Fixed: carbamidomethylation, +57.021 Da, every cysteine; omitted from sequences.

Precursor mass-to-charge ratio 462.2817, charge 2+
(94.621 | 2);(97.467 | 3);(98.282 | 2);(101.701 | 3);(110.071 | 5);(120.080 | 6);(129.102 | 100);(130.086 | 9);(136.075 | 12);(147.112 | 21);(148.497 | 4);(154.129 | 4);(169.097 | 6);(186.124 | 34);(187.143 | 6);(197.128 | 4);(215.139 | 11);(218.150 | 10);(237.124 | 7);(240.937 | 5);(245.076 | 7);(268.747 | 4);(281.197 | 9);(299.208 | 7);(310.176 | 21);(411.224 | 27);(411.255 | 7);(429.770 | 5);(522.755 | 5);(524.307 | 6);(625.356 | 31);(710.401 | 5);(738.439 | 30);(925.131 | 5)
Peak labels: y1-H2O+ = 129.102, y1-NH3+ = 130.086, imm. Y = 136.075, y1+ = 147.112, b2-NH3+ = 169.097, b2+ = 186.124, int(IT-CO) = 187.143, int(IT-H2O) = 197.128, int(IT) = 215.139, b3-H2O+ = 281.197, b3+ = 299.208, y2+ = 310.176, y3+ = 411.224, y4+ = 524.307, y5+ = 625.356, y6+ = 738.439
Suggested sequence: GKITITYK
Estimated confidence: 99%
Modified residues: none
Precursor error: +0.1 ppm
Bonds covered: 6 of 7
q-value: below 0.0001
Source protein: Hypothetical lipoprotein (Fjoh_0823, A5FLQ8)
Protein positions: 278-285
Neutral mass: 922.549 Da
Residues whose order the peaks leave open: G1-K2

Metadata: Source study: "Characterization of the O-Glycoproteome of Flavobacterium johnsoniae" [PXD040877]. The material is from Flavobacterium johnsoniae UW101. Sample details: strain: UW101; extract: SDS-PAGE gel bands, trypsin digest. The protein sample was treated with trypsin for digestion. Source instrument: Orbitrap Fusion Lumos.